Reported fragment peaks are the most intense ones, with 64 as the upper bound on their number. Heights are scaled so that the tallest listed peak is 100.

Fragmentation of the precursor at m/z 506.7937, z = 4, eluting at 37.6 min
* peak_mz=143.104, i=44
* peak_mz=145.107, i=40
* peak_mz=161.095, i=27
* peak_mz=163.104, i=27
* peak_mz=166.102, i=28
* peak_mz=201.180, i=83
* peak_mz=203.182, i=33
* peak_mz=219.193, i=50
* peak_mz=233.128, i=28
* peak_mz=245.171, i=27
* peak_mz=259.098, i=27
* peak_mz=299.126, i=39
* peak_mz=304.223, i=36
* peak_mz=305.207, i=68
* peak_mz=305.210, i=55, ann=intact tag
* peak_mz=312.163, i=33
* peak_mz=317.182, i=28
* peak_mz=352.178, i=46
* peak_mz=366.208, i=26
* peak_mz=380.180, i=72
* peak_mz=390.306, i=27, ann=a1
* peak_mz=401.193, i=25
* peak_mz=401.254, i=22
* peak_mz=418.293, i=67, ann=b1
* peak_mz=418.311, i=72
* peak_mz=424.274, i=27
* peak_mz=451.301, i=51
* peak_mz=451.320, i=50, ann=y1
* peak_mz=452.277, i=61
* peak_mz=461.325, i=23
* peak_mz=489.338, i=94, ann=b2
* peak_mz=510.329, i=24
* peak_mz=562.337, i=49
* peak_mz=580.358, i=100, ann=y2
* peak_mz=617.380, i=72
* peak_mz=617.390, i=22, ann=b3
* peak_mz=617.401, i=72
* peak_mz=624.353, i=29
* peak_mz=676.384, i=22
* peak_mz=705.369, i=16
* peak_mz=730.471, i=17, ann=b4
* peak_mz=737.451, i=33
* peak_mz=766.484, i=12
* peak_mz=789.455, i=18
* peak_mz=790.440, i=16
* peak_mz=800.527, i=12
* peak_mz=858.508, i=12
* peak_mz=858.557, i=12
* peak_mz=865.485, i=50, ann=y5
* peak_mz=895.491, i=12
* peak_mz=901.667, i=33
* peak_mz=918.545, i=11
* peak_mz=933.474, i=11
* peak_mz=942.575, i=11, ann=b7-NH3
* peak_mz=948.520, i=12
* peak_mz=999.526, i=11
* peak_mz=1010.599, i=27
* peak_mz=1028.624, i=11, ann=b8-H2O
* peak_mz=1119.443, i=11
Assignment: (itraq8)-LAQLAGTSIEGVEK(itraq8) [0.99]
Modifications: an iTRAQ 8-plex tag on the N-terminus and an iTRAQ 8-plex tag on K14
Mass error: -15.7 ppm
Bonds covered: 7 of 13
From protein: transketolase (Ahy_A09g041769, A0A445BDQ8)
Observed mass: 2023.146 Da

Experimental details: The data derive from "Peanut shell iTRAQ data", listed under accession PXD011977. Species sampled: Arachis hypogaea. Experimental condition: run type: fraction series; material: shell; extract: high-pH reversed-phase peptide fraction; itraq channels: mixed treatment conditions. Digested with trypsin. What were the spectra measured on? TripleTOF 5600.